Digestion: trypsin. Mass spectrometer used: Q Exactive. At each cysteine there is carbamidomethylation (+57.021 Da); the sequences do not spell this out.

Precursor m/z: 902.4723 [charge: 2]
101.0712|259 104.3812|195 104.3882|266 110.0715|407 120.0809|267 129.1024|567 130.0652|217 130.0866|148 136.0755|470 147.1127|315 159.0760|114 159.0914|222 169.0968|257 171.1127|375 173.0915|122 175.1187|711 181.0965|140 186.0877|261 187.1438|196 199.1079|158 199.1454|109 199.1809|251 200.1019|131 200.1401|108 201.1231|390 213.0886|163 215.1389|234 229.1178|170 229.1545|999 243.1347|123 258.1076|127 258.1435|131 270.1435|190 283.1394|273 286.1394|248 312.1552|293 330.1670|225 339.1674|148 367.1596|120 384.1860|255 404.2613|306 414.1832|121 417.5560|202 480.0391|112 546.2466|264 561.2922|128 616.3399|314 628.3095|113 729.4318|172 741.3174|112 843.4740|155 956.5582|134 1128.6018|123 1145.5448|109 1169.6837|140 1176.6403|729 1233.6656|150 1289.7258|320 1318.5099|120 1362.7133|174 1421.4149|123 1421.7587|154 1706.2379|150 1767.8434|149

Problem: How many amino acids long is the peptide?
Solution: Residue count: 16.

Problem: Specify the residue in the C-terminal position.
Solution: R = arginine.

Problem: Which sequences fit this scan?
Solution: TPANMLGYLNLPDKTR [near certain]

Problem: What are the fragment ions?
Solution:
immonium Y: 136.0755
a2: 171.1127
y1: 175.1187
b2-H2O: 181.0965
b2: 199.1079
b3: 270.1435
internal PAN: 283.1394
b4-NH3: 367.1596
b4: 384.1860
y3: 404.2613
internal PANM: 414.1832
y5: 616.3399
b6: 628.3095
y6: 729.4318
y7: 843.4740
y8: 956.5582
y10: 1176.6403
y11: 1289.7258